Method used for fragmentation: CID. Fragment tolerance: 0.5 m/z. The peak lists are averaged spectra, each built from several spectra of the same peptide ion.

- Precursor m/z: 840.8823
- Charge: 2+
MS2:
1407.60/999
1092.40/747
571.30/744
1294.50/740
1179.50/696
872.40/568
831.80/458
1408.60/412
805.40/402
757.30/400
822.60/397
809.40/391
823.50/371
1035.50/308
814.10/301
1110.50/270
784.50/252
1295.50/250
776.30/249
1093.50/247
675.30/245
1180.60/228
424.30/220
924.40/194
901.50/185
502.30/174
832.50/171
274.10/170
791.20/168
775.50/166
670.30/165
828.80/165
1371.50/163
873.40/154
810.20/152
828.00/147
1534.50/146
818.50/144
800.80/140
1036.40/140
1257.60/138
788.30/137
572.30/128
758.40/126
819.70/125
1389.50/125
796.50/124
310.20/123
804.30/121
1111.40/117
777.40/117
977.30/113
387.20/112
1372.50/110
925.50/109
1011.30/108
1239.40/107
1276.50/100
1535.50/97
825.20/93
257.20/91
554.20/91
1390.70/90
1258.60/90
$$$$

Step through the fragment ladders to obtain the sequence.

The neutral mass of the precursor (m/z 840.8823, 2+) is 1679.750 Da.

y series, C-terminal residue first, counted from water plus a proton (19.018):
y2 310.20: +291.18 = tentatively K/Q + Y, order unknown
y3 424.30: +114.10 = N
y4 571.30: +147.00 = F
y5 670.30: +99.00 = V
y6 757.30: +87.00 = S
y7 872.40: +115.10 = D
y8 1035.50: +163.10 = Y
y9 1092.40: +56.90 = G
y10 1179.50: +87.10 = S
y11 1294.50: +115.00 = D
y12 1407.60: +113.10 = L/I
Spacing between the final y ion and MH+: 273.16 = tentatively S + W, order unknown

From a start of one proton (1.007), the b ions read from the N-terminal end:
b2 274.10: +273.09 = tentatively S + W, order unknown
b3 387.20: +113.10 = L/I
b4 502.30: +115.10 = D
b? 809.40: +307.10 = an unassigned stretch
b? 924.40: +115.00 = D
b? 1011.30: +86.90 = S
b? 1110.50: +99.20 = V
b? 1257.60: +147.10 = F
b? 1371.50: +113.90 = N
Last b ion to whole peptide (MH+, less water): 291.25 = tentatively K/Q + Y, order unknown

These steps get as far as <273.09>LDSGYDSVFN<291.18>, leaving the gaps open. Read L as L or I.

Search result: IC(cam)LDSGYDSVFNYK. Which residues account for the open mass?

273.09 Da is IC(cam), whose residues add up to 273.115.
291.18 Da is YK, whose residues add up to 291.158.
Peptide mass: 1679.750 Da (calculated).

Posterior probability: 99%
Peak assignments: 274.10 b2+ | 310.20 y2+ | 387.20 b3+ | 424.30 y3+ | 502.30 b4+ | 554.20 y4-NH3+ | 571.30 y4+ | 572.30 y4+ M+1 | 670.30 y5+ | 757.30 y6+ | 758.40 y6+ M+1 | 775.50 y13-H2O++ | 784.50 y13++ | 809.40 b7+ | 831.80 prec-H2O++ | 872.40 y7+ | 873.40 y7+ M+1 | 924.40 b8+ | 925.50 b8+ M+1 | 1011.30 b9+ | 1035.50 y8+ | 1036.40 y8+ M+1 | 1092.40 y9+ | 1093.50 y9+ M+1 | 1110.50 b10+ | 1111.40 b10+ M+1 | 1179.50 y10+ | 1180.60 y10+ M+1 | 1257.60 b11+ | 1258.60 b11+ M+1 | 1276.50 y11-H2O+ | 1294.50 y11+ | 1295.50 y11+ M+1 | 1371.50 b12+ | 1372.50 b12+ M+1 | 1407.60 y12+ | 1408.60 y12+ M+1